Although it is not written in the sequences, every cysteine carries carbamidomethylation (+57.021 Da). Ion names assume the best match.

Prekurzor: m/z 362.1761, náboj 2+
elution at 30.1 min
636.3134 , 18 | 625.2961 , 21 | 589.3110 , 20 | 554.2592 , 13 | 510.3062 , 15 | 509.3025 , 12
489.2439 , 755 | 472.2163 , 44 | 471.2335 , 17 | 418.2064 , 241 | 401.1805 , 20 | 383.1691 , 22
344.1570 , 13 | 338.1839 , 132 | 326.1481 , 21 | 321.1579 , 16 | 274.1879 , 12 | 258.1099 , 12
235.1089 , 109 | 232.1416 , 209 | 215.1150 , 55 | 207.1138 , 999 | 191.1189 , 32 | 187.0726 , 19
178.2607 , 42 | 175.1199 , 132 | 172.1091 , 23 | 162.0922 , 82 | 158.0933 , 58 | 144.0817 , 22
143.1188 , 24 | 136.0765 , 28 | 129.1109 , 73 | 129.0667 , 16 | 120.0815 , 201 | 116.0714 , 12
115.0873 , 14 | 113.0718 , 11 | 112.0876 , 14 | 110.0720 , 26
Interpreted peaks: y1+ +R 175.1199; y2+ +G 232.1416; y4+ +GE 418.2064; y5+ +A 489.2439; y6+ +F 636.3134; b2+ +SF 235.1089; y1-NH3+ 158.0933; y2-NH3+ 215.1150; y3-NH3+ 344.1570; y4-NH3+ 401.1805; y5-H2O+ 471.2335; y5-NH3+ 472.2163; a2+ 207.1138; internal AG 129.0667; internal GE 187.0726; internal AGE 258.1099; Imm-R-NH3 112.0876; Imm-F 120.0815
Matches:
1. SFAGEGR | 99%
Mods: none
Chemical formula: C30H46N10O11
Error: +4.0 ppm
Backbone bonds with an ion: 5 of 6
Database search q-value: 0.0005
Protein match: Pseudouridine synthase (rluB, Q2KBZ0)
Species: Rhizobium etli

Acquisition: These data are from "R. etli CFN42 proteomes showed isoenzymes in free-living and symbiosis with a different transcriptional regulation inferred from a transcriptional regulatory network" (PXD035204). This one is from Rhizobium etli CFN 42. The sample: strain: CFN42; material: bacteroids from root nodules; setting: symbiosis with Phaseolus vulgaris; time: 18 days post-inoculation. Proteins were cut into peptides with trypsin. Recorded with HCD fragmentation (instrument: LTQ).